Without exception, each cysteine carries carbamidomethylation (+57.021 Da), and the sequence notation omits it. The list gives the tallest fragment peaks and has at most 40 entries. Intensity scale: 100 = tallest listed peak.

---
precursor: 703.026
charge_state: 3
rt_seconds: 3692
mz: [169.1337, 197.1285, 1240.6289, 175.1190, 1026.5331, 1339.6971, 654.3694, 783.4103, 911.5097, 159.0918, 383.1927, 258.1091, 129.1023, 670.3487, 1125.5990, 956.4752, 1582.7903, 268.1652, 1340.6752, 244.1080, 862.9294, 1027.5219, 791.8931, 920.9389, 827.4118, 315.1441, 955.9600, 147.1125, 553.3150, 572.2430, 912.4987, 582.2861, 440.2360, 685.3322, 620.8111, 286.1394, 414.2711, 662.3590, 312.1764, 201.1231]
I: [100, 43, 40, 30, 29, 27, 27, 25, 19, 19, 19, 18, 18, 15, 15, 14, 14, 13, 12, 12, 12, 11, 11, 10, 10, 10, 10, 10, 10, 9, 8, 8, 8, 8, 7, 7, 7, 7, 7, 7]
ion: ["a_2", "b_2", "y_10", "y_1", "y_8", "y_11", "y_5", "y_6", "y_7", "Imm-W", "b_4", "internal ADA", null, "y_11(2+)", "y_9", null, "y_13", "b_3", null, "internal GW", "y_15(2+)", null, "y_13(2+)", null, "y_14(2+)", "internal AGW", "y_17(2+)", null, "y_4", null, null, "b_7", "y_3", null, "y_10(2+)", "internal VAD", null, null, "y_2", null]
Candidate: PVADAAGWVDVDKETLQHR
Confidence: confident, 99%
PTMs: none | Backbone bonds with an ion: 17 of 18 | Protein: Sulfide:quinone oxidoreductase, mitochondrial (SQOR, Q9Y6N5) | Location: 308-326 | Observed mass: 2106.056 Da | Order not shown by the fragments: P1-V2

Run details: Material from Homo sapiens was analysed. Sample details: clinical group: histologically normal; time: adult; material: B cells; extract: basic reversed-phase peptide fractionation; method: basic reversed-phase fractionation, LTQ Orbitrap Elite; fraction: 06. Note that fragmentation was by HCD.